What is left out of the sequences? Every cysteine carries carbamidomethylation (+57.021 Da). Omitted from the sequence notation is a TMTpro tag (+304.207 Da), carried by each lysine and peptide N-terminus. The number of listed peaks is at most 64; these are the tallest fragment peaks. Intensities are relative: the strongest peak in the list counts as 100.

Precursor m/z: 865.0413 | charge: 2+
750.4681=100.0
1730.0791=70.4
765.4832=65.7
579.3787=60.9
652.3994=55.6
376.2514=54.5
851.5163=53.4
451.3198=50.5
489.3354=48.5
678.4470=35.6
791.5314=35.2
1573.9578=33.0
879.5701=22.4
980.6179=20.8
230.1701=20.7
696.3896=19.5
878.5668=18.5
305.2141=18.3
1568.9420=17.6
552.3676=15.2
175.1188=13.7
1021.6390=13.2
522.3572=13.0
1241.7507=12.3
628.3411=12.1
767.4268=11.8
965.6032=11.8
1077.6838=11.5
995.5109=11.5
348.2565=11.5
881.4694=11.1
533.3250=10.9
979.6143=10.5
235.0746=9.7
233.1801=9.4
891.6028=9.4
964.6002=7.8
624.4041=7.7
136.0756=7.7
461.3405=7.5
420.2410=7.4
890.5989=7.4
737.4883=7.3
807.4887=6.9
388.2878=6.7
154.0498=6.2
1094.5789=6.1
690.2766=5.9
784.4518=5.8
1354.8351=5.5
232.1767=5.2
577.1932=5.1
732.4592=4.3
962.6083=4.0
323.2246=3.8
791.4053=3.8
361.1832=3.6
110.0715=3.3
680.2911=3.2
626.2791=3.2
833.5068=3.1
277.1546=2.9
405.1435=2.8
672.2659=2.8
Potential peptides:
#1 AIYLITPTTK, probability 0.99
Elemental formula: C69[13C]14H139N13[15N]4O21; Calculated monoisotopic mass: 1728.0683 Da; Mass error: -0.1 ppm; Explained intensity: 49%; Cleavages seen: 8 of 9; From protein: Syntaxin-binding protein 3 (STXBP3, A0A9F2QZQ3); Location: 80-89; Order not shown by the fragments: P7-T8
Ions assigned: y1 451.3198; y2 552.3676; y4 750.4681; y5 851.5163; y6 964.6002; y7 1077.6838; b1 376.2514; b2 489.3354; b3 652.3994; b4 765.4832; b5 878.5668; b6 979.6143; y4-H2O 732.4592; y5-H2O 833.5068; a1 348.2565; a2 461.3405; a3 624.4041; a4 737.4883; int IY 277.1546; imm(Y) 136.0756; cleaved tag 305.2141

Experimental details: The sample derives from Python bivittatus. Sample conditions: material: heart ventricle tissue; mixed: pooled feeding timepoints (TMT multiplex). Digestion of the proteins employed trypsin. MS instrument: Q Exactive HF-X. Where isotope peaks gave a fragment's charge, it was converted to its singly charged m/z.